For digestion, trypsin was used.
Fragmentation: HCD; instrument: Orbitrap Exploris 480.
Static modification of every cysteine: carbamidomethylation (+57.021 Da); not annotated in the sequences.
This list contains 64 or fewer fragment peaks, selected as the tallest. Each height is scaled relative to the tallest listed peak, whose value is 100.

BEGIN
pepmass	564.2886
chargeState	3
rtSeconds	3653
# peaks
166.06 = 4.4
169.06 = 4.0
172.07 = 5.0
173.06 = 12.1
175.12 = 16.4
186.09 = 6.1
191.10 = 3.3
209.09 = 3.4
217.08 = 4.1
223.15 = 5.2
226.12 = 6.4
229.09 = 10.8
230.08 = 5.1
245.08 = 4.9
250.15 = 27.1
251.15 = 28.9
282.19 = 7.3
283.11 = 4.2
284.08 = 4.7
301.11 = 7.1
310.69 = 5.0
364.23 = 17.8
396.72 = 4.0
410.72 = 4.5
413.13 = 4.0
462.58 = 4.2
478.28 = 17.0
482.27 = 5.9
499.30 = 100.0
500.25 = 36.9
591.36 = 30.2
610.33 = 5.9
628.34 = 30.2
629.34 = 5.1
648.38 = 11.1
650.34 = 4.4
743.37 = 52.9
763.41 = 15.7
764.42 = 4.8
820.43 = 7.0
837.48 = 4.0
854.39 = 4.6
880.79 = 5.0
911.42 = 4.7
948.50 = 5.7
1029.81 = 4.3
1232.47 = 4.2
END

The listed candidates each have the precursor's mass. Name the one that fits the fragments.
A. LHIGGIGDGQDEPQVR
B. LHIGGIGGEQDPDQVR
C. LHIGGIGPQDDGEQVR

LHIGGIGDGQDEPQVR, listed as A. Matched b and y ions by option: 14 for A, 6 for B and 6 for C.

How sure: high
Fragment matches: 173.06 = internal-GD, 175.12 = y1, 186.09 = internal-GQ, 217.08 = internal-DE-CO, 223.15 = a2, 226.12 = internal-PQ, 230.08 = internal-GDG, 245.08 = internal-DE, 250.15 = y4 2+, 251.15 = b2, 301.11 = internal-DGQ, 364.23 = b3, 410.72 = b9 2+, 478.28 = b5, 482.27 = y4-NH3, 499.30 = y4, 591.36 = b6, 610.33 = y5-H2O, 628.34 = y5, 648.38 = b7, 743.37 = y6, 763.41 = b8, 820.43 = b9, 911.42 = y8-NH3, 948.50 = b10